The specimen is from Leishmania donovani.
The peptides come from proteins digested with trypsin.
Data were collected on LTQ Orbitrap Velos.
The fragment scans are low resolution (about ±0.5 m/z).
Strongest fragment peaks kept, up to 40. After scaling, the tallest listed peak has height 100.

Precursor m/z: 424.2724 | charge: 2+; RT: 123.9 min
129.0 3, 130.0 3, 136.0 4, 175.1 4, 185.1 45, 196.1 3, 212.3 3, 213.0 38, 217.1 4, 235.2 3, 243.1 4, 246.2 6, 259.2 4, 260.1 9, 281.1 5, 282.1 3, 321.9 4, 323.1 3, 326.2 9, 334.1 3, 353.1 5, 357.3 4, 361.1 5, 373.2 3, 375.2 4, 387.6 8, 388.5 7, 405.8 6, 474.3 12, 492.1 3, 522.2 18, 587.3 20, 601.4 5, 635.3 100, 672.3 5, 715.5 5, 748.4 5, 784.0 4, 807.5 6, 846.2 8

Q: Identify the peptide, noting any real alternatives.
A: VLLFEVK
Certainty: firm, 99%

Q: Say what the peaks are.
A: 129.0 = y1-H2O | 185.1 = a2 | 213.0 = b2 | 246.2 = y2 | 326.2 = b3 | 357.3 = y3-H2O | 375.2 = y3 | 522.2 = y4 | 635.3 = y5 | 748.4 = y6

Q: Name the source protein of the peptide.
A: Proteasome complex subunit Rpn13 ubiquitin receptor family protein (CGC20_0165, A0A3Q8IIY1), residues 79 to 85.